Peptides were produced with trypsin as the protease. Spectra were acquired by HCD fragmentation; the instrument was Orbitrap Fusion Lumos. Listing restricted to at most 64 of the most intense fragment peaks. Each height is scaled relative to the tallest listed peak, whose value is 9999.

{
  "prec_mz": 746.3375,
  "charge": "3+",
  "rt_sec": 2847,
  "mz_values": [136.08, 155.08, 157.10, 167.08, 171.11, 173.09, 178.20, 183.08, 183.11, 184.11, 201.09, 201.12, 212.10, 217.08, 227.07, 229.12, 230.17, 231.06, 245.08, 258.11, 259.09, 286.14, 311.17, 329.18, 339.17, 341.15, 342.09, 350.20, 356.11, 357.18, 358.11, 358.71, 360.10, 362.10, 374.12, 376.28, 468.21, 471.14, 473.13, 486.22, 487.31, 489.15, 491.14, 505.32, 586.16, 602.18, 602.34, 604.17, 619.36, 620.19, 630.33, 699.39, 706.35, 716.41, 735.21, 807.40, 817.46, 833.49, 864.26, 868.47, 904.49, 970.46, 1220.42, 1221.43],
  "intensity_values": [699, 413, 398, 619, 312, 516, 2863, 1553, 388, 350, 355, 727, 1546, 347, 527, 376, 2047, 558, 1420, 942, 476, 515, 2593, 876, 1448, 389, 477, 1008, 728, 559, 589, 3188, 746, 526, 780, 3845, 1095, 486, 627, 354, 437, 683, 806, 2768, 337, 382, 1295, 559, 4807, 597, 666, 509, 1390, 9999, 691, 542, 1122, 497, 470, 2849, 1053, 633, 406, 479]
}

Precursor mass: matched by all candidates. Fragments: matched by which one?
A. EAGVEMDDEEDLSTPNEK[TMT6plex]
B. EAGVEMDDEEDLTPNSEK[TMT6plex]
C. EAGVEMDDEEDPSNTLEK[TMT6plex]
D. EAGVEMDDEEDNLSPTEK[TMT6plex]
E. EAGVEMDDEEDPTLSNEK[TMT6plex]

A

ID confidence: 99%
Identified fragments: {"716.41": "y4", "619.36": "y3", "376.28": "y1", "358.71": "y4(2+)", "505.32": "y2", "230.17": "intact tag", "183.08": "b2-18", "212.10": "internal PN", "339.17": "b4-18", "245.08": "internal DE", "602.34": "y3-17", "817.46": "y5", "468.21": "b5-18", "904.49": "y6", "350.20": "y4-17(2+)", "258.11": "b3", "329.18": "a4", "491.14": "internal EMDD", "374.12": "internal DEE", "360.10": "internal DDE", "356.11": "internal DEE-18", "201.12": "internal LS", "489.15": "internal DDEE", "357.18": "b4", "231.06": "internal DD", "227.07": "internal DE-18", "362.10": "internal MDD", "173.09": "a2", "286.14": "internal GVE", "699.39": "y4-17", "1221.43": "b11 isotope", "342.09": "internal DDE-18", "259.09": "internal EE", "487.31": "y2-18", "1220.42": "b11", "157.10": "internal GV", "341.15": "internal PNE", "183.11": "internal LS-18", "229.12": "internal VE", "201.09": "b2", "486.22": "b5", "184.11": "internal PN-28", "217.08": "internal DE-28"}